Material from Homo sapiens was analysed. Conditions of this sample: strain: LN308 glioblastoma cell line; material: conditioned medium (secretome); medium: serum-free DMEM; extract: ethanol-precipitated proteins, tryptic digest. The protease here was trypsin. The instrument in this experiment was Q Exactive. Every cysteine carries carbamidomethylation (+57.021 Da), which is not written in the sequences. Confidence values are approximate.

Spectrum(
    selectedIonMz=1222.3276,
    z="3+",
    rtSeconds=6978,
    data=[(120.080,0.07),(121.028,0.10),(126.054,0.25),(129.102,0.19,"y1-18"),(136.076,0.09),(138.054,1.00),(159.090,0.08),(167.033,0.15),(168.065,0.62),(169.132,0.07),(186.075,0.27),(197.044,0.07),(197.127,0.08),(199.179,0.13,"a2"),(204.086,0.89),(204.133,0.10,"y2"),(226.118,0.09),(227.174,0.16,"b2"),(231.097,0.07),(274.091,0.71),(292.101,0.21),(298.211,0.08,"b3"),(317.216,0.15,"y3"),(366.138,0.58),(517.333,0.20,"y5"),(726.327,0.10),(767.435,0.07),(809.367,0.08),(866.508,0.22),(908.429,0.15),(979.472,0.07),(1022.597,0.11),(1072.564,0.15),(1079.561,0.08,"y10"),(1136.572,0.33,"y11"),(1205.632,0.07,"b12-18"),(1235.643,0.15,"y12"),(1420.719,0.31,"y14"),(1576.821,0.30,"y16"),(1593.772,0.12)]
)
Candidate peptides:
1) LIAPVAEEEATVPNNKITVVGVGQVGM(ox)ACAISILGK, probability 90%
Modifications: oxidation on M27; Theoretical neutral mass: 3663.9580 Da; Intensity explained: 26%; Cleavages seen: 10 of 35; Protein match: L-lactate dehydrogenase B chain (LDHB, P07195); Protein positions: 8-43; Measured neutral mass: 3663.961 Da; Stretches of unproven order: P4-V20, G21-V22, G23-Q24, M27-I31, S32-I33, G35-K36